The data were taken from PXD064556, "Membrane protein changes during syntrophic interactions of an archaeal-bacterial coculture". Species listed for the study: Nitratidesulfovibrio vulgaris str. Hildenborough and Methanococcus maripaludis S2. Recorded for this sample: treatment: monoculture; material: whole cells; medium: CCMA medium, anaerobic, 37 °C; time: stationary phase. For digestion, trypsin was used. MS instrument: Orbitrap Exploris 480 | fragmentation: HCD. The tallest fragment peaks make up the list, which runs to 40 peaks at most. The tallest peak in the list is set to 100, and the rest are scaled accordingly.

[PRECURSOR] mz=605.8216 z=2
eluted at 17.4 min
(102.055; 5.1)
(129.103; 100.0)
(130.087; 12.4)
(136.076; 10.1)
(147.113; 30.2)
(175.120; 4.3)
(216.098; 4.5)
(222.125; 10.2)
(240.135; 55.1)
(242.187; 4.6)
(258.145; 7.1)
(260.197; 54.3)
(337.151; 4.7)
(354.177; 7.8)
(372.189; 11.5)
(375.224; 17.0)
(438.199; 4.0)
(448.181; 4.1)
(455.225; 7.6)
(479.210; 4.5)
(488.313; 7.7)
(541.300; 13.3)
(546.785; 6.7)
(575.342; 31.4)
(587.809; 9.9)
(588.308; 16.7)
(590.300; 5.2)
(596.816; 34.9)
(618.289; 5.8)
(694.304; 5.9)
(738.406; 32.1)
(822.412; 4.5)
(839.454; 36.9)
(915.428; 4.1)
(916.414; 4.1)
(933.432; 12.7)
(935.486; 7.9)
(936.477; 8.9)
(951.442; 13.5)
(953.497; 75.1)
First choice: EKNTYSIDLK (confident, 99%)
Modified residues: none
Elemental formula: C53H87N13O19
Calculated monoisotopic mass: 1209.6241 Da
Precursor error: +3.7 ppm
Bonds covered: 9 of 9
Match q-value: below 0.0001
Source protein: Uncharacterized protein (MMP1719, Q6LWJ0)
Location: 501-510
Taxon: Methanococcus maripaludis
Observed mass: 1209.629 Da
Order not shown by the fragments: none
Identified fragments:
y_1 147.113
y_2 260.197
y_3 375.224
y_4 488.313
y_5 575.342
y_6 738.406
y_7 839.454
y_8 953.497
y_9++ 541.300
b_2 258.145
b_3 372.189
b_8 951.442
y_1-H2O 129.103
y_1-NH3 130.087
y_2-H2O 242.187
y_8-H2O 935.486
y_8-NH3 936.477
b_2-H2O 240.135
b_3-H2O 354.177
b_4-H2O 455.225
b_5-H2O 618.289
b_8-H2O 933.432
a_1 102.055
precursor-H2O++ 596.816
internal-NT 216.098
immonium Y 136.076